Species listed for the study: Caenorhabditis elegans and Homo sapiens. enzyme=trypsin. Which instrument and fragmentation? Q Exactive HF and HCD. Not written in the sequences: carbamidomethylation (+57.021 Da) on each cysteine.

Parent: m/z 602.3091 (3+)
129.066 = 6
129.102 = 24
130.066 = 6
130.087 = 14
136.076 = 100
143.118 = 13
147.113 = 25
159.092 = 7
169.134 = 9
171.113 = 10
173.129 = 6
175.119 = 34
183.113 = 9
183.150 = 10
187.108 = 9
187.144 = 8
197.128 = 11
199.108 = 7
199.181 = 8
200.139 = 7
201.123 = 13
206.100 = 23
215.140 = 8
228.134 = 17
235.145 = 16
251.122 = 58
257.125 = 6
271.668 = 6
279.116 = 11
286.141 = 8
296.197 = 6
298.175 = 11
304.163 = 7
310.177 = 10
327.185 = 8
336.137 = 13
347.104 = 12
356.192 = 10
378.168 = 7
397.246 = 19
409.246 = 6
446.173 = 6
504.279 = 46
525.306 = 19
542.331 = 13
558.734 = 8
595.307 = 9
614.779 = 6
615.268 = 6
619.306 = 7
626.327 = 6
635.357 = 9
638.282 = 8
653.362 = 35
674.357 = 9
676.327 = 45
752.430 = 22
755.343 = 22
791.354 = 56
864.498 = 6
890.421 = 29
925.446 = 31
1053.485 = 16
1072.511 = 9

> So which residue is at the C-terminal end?
Arginine, R.

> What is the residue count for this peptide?
A total of 16 residues.

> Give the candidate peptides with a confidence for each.
TPVVQQVYVDGDSLER (99%)

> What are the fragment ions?
136.076 [immonium Y], 169.134 [internal PV-CO], 171.113 [a2], 173.129 [internal SL-CO], 175.119 [y1], 183.113 [internal SL-H2O], 197.128 [internal PV], 199.108 [b2], 200.139 [internal VQ-CO], 201.123 [internal SL], 228.134 [internal VQ], 257.125 [internal QQ], 296.197 [internal PVV], 298.175 [b3], 304.163 [y2], 356.192 [internal VQQ], 378.168 [internal YVD], 397.246 [b4], 504.279 [y4], 525.306 [b5], 619.306 [y5], 635.357 [b6-H2O], 653.362 [b6], 676.327 [y6], 752.430 [b7], 791.354 [y7], 890.421 [y8], 1053.485 [y9]

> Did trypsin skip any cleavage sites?
None present.